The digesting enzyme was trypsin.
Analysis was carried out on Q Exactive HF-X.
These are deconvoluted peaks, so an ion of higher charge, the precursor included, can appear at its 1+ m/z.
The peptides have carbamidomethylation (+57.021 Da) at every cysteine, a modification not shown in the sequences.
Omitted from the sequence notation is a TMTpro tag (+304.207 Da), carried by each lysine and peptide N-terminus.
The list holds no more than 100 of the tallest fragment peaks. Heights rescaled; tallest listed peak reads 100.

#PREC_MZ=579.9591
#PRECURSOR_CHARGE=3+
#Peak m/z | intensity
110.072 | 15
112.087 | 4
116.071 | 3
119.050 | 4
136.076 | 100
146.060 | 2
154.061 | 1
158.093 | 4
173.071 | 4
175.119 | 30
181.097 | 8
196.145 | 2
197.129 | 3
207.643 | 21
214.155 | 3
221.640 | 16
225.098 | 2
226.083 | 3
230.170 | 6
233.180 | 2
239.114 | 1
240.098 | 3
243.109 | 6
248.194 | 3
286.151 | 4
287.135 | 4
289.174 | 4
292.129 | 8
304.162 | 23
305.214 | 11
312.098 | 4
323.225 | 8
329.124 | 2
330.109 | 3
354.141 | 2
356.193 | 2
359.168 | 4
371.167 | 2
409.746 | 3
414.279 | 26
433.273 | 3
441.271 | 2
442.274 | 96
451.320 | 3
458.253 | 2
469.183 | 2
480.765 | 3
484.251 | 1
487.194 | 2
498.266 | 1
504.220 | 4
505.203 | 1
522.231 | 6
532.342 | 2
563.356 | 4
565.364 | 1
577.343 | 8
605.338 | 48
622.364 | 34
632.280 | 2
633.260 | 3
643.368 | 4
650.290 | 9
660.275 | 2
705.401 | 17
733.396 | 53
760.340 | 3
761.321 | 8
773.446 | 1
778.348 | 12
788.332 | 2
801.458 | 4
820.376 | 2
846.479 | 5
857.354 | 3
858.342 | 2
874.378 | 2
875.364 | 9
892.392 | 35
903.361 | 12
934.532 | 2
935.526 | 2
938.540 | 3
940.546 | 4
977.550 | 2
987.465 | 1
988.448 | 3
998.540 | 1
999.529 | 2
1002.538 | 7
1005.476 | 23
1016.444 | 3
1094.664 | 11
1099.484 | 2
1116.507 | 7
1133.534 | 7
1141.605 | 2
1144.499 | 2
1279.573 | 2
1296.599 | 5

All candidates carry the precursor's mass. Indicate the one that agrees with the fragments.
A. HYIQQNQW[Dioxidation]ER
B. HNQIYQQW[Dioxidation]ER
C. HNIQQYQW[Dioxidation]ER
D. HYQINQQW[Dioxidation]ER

Choose D, HYQINQQW[Dioxidation]ER. A count of matched b and y ions gives 11 for A, 9 for B, 7 for C and 15 for D.

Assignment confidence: 0.90
Ion assignments: 136.076 = immonium Y; 442.274 = b(1); 733.396 = b(3); 605.338 = b(2); 892.392 = y(6); 175.119 = y(1); 414.279 = a(1); 304.162 = y(2); 1005.476 = y(7); 705.401 = a(3); 221.640 = b(1)++; 110.072 = immonium H; 778.348 = y(5); 305.214 = tag ion; 650.290 = y(4); 875.364 = y(6)-NH3; 761.321 = y(5)-NH3; 292.129 = int. YQ; 577.343 = a(2); 1133.534 = y(8); 1116.507 = y(8)-NH3; 522.231 = y(3); 243.109 = int. NQ; 1296.599 = y(9); 846.479 = b(4); 504.220 = y(3)-H2O; 286.151 = y(2)-H2O; 158.093 = y(1)-NH3; 287.135 = y(2)-NH3; 112.087 = immonium R-NH3; 633.260 = y(4)-NH3; 988.448 = y(7)-NH3; 760.340 = y(5)-H2O; 480.765 = b(5)++; 632.280 = y(4)-H2O; 371.167 = int. NQQ; 356.193 = int. QIN; 874.378 = y(6)-H2O; 1279.573 = y(9)-NH3; 505.203 = y(3)-NH3; 484.251 = int. QINQ; 987.465 = y(7)-H2O